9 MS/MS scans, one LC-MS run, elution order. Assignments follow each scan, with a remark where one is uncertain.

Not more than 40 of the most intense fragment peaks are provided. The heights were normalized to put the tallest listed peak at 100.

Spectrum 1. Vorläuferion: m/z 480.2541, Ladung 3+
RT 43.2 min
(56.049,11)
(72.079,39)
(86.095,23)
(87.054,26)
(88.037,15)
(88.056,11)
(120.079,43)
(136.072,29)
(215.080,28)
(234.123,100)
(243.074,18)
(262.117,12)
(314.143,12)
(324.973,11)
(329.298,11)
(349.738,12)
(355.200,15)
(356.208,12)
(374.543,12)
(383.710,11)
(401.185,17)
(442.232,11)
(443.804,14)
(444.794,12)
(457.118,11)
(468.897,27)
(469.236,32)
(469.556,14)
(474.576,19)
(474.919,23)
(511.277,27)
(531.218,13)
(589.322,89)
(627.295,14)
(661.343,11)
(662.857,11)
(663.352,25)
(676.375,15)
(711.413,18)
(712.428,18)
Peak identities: 711.413 y6; 356.208 y6^2; 511.277 y8^2 +FY; 589.322 y10^2 +GV; 662.857 y11^2 +F; 262.117 b2 +NF; 355.200 y3-NH3; 401.185 b4-NH3; 87.054 a1; 234.123 a2; 474.576 precursor-NH3^3; 72.079 imm. V; 120.079 imm. F
Possible peptides:
1. NFGVFYPNKQPK - 0.90

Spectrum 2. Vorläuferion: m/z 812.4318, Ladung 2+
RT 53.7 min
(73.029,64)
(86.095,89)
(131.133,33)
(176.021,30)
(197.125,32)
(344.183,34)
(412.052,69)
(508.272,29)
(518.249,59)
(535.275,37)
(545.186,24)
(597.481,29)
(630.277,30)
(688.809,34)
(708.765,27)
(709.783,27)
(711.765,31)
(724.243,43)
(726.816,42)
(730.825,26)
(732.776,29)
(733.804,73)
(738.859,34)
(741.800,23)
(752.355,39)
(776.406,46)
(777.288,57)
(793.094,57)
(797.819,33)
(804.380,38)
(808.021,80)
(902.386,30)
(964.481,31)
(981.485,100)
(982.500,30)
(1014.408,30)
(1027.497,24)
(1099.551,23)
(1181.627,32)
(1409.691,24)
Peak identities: 981.485 y8; 1181.627 y10 +TV; 344.183 b3 +LTE; 964.481 y8-NH3; 197.125 b2-H2O; 86.095 imm. L/I
Possible peptides:
1. LTEVTVSDKLESFR - 0.60
2. other - 0.40

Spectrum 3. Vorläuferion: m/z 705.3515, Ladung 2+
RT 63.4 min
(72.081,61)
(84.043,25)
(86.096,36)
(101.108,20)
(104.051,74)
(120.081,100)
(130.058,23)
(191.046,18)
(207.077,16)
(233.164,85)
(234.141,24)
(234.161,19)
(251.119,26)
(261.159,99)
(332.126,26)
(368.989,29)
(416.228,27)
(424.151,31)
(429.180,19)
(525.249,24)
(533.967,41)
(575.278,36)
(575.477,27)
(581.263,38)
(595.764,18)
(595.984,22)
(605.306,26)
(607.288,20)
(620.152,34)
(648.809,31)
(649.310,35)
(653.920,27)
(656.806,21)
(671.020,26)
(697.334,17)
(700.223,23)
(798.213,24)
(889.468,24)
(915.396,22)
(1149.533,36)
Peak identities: 234.141 y2 +SK; 605.306 y5 +EEL; 889.468 y8 +NGI; 1149.533 y10 +ME; 575.278 y10^2; 648.809 y11^2 +F; 261.159 b2 +LF; 233.164 a2; 84.043 imm. E-H2O; 86.096 imm. L/I; 101.108 imm. K; 104.051 imm. M; 120.081 imm. F; 649.310 y11^2 13C
Possible peptides:
1. LFMENGIEELSK - 0.90

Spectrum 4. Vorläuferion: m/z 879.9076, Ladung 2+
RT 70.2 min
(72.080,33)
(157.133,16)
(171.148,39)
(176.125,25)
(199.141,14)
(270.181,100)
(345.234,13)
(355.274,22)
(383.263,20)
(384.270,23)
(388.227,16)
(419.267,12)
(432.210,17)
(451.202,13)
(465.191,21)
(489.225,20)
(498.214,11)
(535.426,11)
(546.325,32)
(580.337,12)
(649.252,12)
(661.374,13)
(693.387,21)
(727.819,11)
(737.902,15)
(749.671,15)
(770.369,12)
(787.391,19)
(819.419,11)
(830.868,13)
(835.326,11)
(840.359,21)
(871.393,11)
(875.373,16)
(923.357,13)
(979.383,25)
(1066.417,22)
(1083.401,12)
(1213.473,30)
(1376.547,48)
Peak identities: 432.210 y3 +PC(+57.02)R; 489.225 y4 +G; 649.252 y5 +C(+57.02); 835.326 y6 +W; 979.383 y8 +GS; 1066.417 y9 +S; 1213.473 y10 +F; 1376.547 y11 +Y; 199.141 b2 +VV; 270.181 b3 +A; 383.263 b4 +I; 546.325 b5 +Y; 693.387 b6 +F; 171.148 a2; 871.393 precursor-NH3^2; 72.080 imm. V
Possible peptides:
1. VVAIYFSGSWC(+57.02)GPC(+57.02)R - 0.99

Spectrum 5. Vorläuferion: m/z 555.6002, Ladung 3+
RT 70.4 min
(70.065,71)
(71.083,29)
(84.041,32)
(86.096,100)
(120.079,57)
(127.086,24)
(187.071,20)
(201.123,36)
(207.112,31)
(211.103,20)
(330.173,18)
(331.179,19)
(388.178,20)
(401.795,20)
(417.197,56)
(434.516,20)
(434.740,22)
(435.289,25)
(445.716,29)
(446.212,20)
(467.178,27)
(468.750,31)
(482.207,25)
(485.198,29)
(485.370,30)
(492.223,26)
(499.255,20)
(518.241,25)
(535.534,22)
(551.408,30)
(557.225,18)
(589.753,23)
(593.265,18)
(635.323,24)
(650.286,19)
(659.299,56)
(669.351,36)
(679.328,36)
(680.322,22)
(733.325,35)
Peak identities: 679.328 y5; 445.716 y8^2 +GPG; 659.299 y13^2; 201.123 b2 +LS; 650.286 y13-H2O^2; 485.198 internal PGSGEG; 70.065 imm. P; 86.096 imm. L/I; 120.079 imm. F
Possible peptides:
1. LSFPGSGEGPGGFWNR - 0.90

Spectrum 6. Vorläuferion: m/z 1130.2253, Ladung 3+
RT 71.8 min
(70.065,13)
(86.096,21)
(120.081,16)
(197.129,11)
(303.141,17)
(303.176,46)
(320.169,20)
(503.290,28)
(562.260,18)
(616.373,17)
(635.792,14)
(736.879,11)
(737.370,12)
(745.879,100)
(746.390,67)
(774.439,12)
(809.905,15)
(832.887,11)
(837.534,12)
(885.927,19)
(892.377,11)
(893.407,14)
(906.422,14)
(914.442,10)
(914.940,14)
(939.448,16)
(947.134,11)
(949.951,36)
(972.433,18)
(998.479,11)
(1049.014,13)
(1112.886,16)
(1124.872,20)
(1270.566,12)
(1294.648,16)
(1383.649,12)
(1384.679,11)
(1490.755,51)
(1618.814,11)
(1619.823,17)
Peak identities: 303.176 y3 +GAR; 503.290 y5 +TV; 616.373 y6 +L; 774.439 y8 +SA; 1294.648 y12; 1490.755 y14 +PV; 745.879 y14^2; 1618.814 y16 +GA; 809.905 y16^2; 320.169 b2 +YR; 562.260 b10^2; 1270.566 b11 +F; 635.792 b11^2; 1383.649 b12 +L; 885.927 b16^2; 914.442 b17^2 +G; 949.951 b18^2 +A; 998.479 b19^2 +P; 736.879 y14-H2O^2; 737.370 y14-NH3^2; 303.141 b2-NH3; 197.129 internal PV; 70.065 imm. P; 86.096 imm. L/I; 120.081 imm. F; 914.940 b17^2 13C; 1619.823 y16 13C
Possible peptides:
1. YRPSSSFNSPFLTTNAGAPVYNNESALTVGAR - 0.90

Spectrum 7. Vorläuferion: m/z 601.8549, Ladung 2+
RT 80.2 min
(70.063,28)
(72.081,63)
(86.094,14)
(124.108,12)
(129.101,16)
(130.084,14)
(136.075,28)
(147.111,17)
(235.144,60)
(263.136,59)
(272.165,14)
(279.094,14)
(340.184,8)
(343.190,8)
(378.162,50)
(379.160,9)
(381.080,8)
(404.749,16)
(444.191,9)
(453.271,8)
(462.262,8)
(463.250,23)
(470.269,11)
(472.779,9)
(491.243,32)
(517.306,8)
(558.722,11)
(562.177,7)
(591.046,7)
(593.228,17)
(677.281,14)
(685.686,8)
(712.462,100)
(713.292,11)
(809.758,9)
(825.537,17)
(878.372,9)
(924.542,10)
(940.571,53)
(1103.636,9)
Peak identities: 147.111 y1 +K; 712.462 y6; 825.537 y7 +I; 940.571 y8 +D; 1103.636 y9 +Y; 263.136 b2 +VY; 378.162 b3 +D; 491.243 b4 +I; 129.101 y1-H2O; 130.084 y1-NH3; 235.144 a2; 463.250 a4; 279.094 internal YD; 340.184 internal PIE; 70.063 imm. P; 72.081 imm. V; 86.094 imm. L/I; 136.075 imm. Y
Possible peptides:
1. VYDIPIELLK - 0.99

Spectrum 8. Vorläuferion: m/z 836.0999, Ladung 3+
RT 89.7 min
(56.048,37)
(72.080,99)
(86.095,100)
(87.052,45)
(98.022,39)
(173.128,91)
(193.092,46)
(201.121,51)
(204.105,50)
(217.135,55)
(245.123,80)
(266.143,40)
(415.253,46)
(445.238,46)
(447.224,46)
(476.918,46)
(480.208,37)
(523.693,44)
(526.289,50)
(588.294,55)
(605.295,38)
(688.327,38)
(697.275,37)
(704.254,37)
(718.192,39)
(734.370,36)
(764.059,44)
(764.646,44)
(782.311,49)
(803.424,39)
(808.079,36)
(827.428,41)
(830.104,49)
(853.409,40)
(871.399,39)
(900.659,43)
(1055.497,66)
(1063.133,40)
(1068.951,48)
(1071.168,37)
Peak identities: 447.224 y4; 605.295 y6 +TG; 853.409 y8 +TF; 1055.497 y10 +TT; 201.121 b2 +SL; 445.238 b4 +PF; 827.428 b8; 173.128 a2; 830.104 precursor-H2O^3; 72.080 imm. V; 86.095 imm. L/I
Possible peptides:
1. SLPFPDGILINGQVTTTFTGDQGK - 0.90

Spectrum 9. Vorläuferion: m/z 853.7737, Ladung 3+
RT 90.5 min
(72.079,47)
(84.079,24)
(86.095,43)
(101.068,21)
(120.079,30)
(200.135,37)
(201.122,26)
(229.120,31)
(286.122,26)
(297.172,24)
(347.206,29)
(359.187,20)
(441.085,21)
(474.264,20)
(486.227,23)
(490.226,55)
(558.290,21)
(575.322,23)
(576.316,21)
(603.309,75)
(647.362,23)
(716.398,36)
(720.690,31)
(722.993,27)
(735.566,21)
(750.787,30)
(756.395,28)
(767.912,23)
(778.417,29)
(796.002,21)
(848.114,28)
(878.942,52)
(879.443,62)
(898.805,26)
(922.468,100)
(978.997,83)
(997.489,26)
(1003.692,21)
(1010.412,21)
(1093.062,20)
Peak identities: 647.362 y12^2; 756.395 y14^2 +MS; 878.942 y17^2 +GTS; 922.468 y18^2 +S; 978.997 y19^2 +I; 229.120 b2 +VE; 490.226 b4 +FN; 603.309 b5 +I; 716.398 b6 +I; 201.122 a2; 575.322 a5; 848.114 precursor-NH3^3; 72.079 imm. V; 86.095 imm. L/I; 120.079 imm. F; 879.443 y17^2 13C
Possible peptides:
1. VEFNIISGTSMSC(+57.02)PHVSGIAALLR - 0.90

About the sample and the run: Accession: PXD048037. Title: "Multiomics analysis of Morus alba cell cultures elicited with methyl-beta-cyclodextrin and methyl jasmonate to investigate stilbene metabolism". Derived from Morus alba. Peptides were produced with trypsin as the protease. Note that the data were acquired on 6550 iFunnel Q-TOF LC/MS with CID fragmentation.